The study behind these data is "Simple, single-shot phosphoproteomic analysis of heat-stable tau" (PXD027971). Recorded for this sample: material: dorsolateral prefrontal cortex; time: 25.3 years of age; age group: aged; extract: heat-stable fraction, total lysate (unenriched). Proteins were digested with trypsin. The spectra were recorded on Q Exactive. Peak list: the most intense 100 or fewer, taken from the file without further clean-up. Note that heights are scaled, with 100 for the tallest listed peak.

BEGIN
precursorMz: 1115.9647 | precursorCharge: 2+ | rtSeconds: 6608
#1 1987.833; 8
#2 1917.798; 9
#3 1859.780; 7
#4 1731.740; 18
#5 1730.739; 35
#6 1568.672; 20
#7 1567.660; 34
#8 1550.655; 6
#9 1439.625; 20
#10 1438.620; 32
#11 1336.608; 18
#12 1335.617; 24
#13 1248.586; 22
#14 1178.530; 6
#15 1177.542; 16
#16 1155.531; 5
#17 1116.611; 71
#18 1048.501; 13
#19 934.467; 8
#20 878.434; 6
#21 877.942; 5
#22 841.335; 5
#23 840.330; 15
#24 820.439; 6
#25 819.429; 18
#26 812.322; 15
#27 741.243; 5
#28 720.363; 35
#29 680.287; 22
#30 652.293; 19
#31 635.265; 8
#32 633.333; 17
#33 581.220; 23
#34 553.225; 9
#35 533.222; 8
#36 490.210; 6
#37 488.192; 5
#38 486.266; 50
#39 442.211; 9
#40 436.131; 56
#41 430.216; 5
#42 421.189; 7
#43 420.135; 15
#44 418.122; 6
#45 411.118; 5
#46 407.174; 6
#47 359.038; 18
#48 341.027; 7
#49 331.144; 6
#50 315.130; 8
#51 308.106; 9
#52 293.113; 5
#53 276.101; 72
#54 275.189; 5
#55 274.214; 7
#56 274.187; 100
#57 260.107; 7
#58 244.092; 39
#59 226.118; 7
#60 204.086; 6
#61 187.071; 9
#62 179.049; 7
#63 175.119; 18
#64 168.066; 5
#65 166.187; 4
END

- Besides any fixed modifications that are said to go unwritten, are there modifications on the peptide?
  No, there is none to report.

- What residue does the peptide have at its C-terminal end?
  Arginine, i.e. R.

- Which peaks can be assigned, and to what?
  175.119 y1+, 187.071 int. GE, 244.092 b2+, 274.187 y2+, 275.189 y2+ M+1, 293.113 int. EY, 315.130 b3+, 486.266 y4+, 633.333 y5+, 720.363 y6+, 819.429 y7+, 820.439 y7+ M+1, 934.467 y8+, 1048.501 y9+, 1177.542 y10+, 1248.586 y11+, 1335.617 y12+, 1438.620 y13+, 1439.625 y13+ M+1, 1550.655 y14-NH3+, 1567.660 y14+, 1568.672 y14+ M+1, 1730.739 y15+, 1731.740 y15+ M+1, 1859.780 y16+, 1987.833 y18+

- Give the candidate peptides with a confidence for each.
  DQAGEYECSAENDVSFPDVR 99%

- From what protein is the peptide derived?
  Neuronal growth regulator 1 (EGK_00881, A0A8J8XL07, Macaca mulatta), residues 196 to 215; the same sequence is also encoded elsewhere (other genes: 1).

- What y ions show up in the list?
  y1, y2, y4, y5, y6, y7, y8, y9, y10, y11, y12, y13, y14, y15, y16 and y18.

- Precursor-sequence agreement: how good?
  The error is +1.3 ppm relative to the theoretical m/z of 1115.9633.

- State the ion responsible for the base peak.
  Ion: y2+. m/z: 274.187. Corresponds to the last 2 residues (VR), charge 1+.